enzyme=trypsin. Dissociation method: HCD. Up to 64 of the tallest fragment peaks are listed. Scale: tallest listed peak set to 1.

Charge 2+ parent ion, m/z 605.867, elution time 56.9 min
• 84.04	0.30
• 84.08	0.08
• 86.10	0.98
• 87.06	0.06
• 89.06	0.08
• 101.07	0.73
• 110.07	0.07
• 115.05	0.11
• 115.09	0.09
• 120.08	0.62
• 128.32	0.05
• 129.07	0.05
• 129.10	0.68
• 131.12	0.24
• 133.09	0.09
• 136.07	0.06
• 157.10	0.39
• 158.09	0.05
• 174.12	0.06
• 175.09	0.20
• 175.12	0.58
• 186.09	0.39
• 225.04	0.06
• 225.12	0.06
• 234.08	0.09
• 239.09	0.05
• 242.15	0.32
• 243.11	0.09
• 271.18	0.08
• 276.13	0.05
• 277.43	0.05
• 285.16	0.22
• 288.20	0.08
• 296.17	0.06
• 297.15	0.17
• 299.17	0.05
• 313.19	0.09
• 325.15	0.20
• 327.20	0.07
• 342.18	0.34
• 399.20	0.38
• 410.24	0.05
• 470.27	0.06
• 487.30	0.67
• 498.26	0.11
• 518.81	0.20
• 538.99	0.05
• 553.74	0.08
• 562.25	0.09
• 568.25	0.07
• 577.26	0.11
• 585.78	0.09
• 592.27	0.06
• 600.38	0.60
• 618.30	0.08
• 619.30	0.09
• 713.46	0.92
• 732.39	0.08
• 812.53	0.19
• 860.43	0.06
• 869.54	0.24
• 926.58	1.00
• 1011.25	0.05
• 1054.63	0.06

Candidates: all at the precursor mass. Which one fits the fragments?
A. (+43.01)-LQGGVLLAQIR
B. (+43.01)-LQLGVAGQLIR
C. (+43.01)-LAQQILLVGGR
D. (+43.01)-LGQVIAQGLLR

A
Matched b and y ions stand at 13 for A, 6 for B, 3 for C and 6 for D.

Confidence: very high
Annotation: 84.04 imm. Q-17, 86.10 imm. L/I, 87.06 int(GG-28), 101.07 imm. Q, 115.05 int(GG), 129.10 a1, 157.10 b1, 158.09 y1-17, 175.12 y1, 186.09 int(QG), 242.15 int(QI), 243.11 int(QGG), 271.18 y2-17, 285.16 b2, 288.20 y2, 313.19 int(LAQ), 325.15 b3-17, 327.20 int(GGVL), 342.18 b3, 399.20 b4, 470.27 y4-17, 487.30 y4, 498.26 b5, 600.38 y5, 713.46 y6, 812.53 y7, 926.58 y9, 1054.63 y10